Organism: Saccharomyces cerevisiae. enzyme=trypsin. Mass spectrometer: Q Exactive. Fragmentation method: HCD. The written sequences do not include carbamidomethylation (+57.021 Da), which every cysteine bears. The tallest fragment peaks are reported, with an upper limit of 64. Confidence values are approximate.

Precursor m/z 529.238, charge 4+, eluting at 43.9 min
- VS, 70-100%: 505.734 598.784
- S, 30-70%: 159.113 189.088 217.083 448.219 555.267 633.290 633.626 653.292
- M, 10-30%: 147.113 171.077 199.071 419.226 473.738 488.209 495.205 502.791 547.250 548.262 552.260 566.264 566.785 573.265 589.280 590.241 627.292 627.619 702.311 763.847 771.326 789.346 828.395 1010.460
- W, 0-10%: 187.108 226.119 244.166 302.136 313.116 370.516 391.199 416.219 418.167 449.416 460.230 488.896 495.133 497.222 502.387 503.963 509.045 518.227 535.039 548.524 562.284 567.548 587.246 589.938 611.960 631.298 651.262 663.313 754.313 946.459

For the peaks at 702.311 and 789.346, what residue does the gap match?
Observed 87.035, residue mass 87.032, matched to serine (S).

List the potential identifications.
DTNEKNSESVDNKSM[Oxidation]GSQK
Confidence in the match: 99%

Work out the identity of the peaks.
147.113 y_1; 419.226 y_4; 566.264 y_5; 653.292 y_6; 391.199 y_7 2+; 448.219 y_8 2+; 1010.460 y_9; 505.734 y_9 2+; 555.267 y_10 2+; 370.516 y_10 3+; 598.784 y_11 2+; 663.313 y_12 2+; 763.847 y_14 2+; 552.260 y_15 3+; 633.290 y_17 3+; 217.083 b_2; 702.311 b_6; 789.346 b_7; 416.219 y_8-CH4SO 2+; 946.459 y_9-CH4SO; 473.738 y_9-CH4SO 2+; 497.222 y_9-NH3 2+; 566.785 y_11-CH4SO 2+; 199.071 b_2-H2O; 313.116 b_3-H2O; 771.326 b_7-H2O; 189.088 a_2; 159.113 int. SV-CO; 187.108 int. SV; 302.136 int. SVD; 633.626 y_17 3+ iso1

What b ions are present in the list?
b2, b6 and b7.

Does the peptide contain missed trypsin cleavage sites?
2; cleavage was missed after K5 and K13.

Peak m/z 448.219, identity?
Ion: y_8 2+. m/z: 448.219. Corresponds to the last 8 residues (NKSMGSQK), charge 2+.